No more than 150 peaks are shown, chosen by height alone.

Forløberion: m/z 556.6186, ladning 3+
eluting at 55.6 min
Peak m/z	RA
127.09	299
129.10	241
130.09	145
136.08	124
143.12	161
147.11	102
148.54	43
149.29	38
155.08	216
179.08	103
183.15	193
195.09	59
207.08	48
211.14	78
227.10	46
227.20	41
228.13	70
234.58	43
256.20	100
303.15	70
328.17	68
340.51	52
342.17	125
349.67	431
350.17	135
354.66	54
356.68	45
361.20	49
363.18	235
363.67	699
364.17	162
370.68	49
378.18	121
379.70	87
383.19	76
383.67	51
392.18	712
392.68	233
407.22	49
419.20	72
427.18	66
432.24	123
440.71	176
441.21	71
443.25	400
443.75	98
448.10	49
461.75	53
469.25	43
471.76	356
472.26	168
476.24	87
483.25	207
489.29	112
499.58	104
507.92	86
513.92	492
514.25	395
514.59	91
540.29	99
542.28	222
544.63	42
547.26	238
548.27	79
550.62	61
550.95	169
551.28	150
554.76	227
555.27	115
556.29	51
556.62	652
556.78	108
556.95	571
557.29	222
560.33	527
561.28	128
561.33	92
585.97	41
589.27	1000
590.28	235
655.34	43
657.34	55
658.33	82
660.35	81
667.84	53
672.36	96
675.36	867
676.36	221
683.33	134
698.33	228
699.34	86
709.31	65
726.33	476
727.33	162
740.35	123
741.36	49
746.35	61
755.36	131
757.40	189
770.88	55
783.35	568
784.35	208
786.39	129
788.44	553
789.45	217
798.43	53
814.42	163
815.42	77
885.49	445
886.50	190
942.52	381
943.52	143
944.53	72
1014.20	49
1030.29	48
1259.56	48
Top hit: [+43.0058]-YRPEHGPLDAWRK (90%)
Calculated monoisotopic mass: 1666.8328 Da | Precursor mass error: +0.7 ppm | Bond coverage: 10 of 12 | Protein match: Large ribosomal subunit protein uL16 (LOC113504531, A0A7E5WQP8) | Position in protein: 199-211 | Species: Trichoplusia ni | Measured neutral mass: 1666.834 Da
Assigned peaks: y1 147.11; y3 489.29; y4 560.33; y5 675.36; y6 788.44; y7 885.49; y7++ 443.25; y8 942.52; y8++ 471.76; y9++ 540.29; b1 207.08; b2 363.18; b4 589.27; b5 726.33; b5++ 363.67; b6 783.35; b6++ 392.18; b7++ 440.71; b9++ 554.76; y1-H2O 129.10; y1-NH3 130.09; y5-H2O 657.34; y5-NH3 658.33; b5-NH3 709.31; b5-H2O++ 354.66; b6-NH3++ 383.67; a1 179.08; a3 432.24; a4 561.28; a5 698.33; a6 755.36; parent-H2O+++ 550.62; parent-NH3+++ 550.95; parent+++ 556.62; internal-GP-CO 127.09; internal-GP 155.08; internal-PL-CO 183.15; internal-HG 195.09; internal-PL 211.14; internal-PE 227.10; internal-GPLD 383.19; immonium Y 136.08; b5++ M+1 364.17; b6++ M+1 392.68; b7++ M+1 441.21; y7++ M+1 443.75; y8++ M+1 472.26; parent-NH3+++ M+1 551.28; b9++ M+1 555.27; parent+++ M+1 556.95; parent+++ M+2 557.29; y4 M+1 561.33; b4 M+1 590.28; y5 M+1 676.36; a5 M+1 699.34; b5 M+1 727.33; b6 M+1 784.35; y6 M+1 789.45; y7 M+1 886.50; y8 M+1 943.52; y8 M+2 944.53

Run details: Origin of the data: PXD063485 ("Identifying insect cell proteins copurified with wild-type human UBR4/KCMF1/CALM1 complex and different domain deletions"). The specimen is from Trichoplusia ni. Conditions of this sample: strain: High Five cells; material: purified recombinant human UBR4/KCMF1/CALM1 complex with copurified insect proteins; extract: HisTrap affinity and size-exclusion purification. Digestion of the proteins employed trypsin. Fragmentation was carried out by HCD, with Orbitrap Exploris 480 as the instrument.